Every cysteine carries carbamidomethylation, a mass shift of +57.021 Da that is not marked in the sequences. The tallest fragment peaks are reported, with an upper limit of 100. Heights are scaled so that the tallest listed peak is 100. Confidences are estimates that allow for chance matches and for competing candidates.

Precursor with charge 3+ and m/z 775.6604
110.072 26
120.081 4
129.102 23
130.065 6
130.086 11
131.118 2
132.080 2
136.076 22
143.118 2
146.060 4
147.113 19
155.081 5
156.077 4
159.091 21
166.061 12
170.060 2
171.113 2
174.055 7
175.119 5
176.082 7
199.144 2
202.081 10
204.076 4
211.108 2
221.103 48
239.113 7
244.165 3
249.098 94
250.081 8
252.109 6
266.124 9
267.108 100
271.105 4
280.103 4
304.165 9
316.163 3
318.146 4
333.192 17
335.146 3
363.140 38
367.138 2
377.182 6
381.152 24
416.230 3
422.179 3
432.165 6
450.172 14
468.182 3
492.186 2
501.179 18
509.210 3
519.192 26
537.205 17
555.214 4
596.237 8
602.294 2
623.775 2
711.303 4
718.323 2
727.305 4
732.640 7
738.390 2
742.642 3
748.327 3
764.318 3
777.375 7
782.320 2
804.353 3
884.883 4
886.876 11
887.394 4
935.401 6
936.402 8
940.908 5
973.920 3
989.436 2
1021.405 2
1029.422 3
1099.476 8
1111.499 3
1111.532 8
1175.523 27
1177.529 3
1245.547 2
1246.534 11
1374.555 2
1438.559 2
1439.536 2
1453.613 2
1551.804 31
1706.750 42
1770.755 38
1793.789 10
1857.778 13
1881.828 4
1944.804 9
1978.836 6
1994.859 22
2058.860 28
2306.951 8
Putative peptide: EHNSSPGYYDGRYW(+31.99)TM(+15.99)WK (speculative, 35%)
Matched peaks: 110.07 (immonium H), 129.10 (y1-18), 130.09 (y1-17), 136.08 (immonium Y), 147.11 (y1), 155.08 (internal-PG), 159.09 (immonium W), 202.08 (internal-NS), 239.11 (a2), 249.10 (b2-18), 252.11 (internal-HN), 267.11 (b2), 316.16 (y2-17), 318.15 (internal-PGY), 333.19 (y2), 363.14 (b3-18), 381.15 (b3), 416.23 (y3-64), 450.17 (b4-18), 468.18 (b4), 509.21 (b9-18^2+), 537.21 (b5-18), 555.21 (b5), 596.24 (internal-PGYYD), 727.31 (y10^2+), 732.64 (y17^3+), 782.32 (y5-17), 1021.41 (y16-17^2+), 1111.53 (y8-64), 1175.52 (y8), 1453.61 (y10), 1706.75 (y13-64), 1770.76 (y13), 1793.79 (y14-64), 1857.78 (y14), 1944.80 (y15), 1994.86 (y16-64), 2058.86 (y16)

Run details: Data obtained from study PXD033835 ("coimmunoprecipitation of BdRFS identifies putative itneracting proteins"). Taxon: Brachypodium distachyon. The sample: material: leaf; health: healthy; extract: co-immunoprecipitation eluate, in-gel trypsin digest. Proteins were proteolysed with trypsin. The mass spectrometer was Q Exactive HF. Note that fragments of known charge are reported as if singly charged.